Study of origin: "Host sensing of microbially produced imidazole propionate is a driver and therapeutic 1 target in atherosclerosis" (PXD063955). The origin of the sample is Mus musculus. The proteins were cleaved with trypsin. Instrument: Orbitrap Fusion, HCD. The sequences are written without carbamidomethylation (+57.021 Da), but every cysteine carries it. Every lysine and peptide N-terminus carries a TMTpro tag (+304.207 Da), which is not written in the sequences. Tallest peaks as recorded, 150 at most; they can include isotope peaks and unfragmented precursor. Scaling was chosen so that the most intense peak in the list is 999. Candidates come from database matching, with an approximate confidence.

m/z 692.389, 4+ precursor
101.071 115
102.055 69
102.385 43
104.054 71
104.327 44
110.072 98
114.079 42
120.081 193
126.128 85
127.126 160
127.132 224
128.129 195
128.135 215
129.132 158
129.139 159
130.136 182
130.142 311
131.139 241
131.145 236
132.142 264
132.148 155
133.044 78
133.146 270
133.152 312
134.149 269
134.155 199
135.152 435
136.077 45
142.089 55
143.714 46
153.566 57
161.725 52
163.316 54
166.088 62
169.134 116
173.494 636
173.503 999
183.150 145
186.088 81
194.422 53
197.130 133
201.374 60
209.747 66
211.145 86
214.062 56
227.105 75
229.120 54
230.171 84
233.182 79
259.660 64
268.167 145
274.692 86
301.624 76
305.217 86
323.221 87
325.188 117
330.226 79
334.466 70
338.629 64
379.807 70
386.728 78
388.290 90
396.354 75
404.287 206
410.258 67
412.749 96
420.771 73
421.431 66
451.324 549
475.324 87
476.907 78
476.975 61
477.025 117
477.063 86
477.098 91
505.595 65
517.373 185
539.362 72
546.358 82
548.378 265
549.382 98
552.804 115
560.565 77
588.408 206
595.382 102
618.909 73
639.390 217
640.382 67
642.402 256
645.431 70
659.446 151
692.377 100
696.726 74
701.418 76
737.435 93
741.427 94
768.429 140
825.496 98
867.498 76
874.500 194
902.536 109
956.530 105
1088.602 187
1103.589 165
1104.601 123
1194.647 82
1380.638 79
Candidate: VIQGDGVDINTLQEIVEGMK
Conf.: 90%
PTMs: only the fixed ones; Calculated monoisotopic mass: 2765.5130 Da; Share of listed intensity explained: 43%; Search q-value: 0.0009; Protein: Nicotinamide phosphoribosyltransferase (Nampt, Q99KQ4); Protein positions: 350-369
Fragment matches:
101.071 Q immonium
102.055 E immonium
104.054 M immonium
126.128 tag reporter
127.126 tag reporter
127.132 tag reporter
128.129 tag reporter
128.135 tag reporter
129.132 tag reporter
129.139 tag reporter
130.136 tag reporter
130.142 tag reporter
131.139 tag reporter
131.145 tag reporter
132.142 tag reporter
132.148 tag reporter
133.146 tag reporter
133.152 tag reporter
134.149 tag reporter
134.155 tag reporter
135.152 tag reporter
305.217 whole tag
404.287 b1
451.324 y1
517.373 b2
639.390 y3
645.431 b3
768.429 y4
867.498 y5
874.500 b6
956.530 b7-NH3
1088.602 b8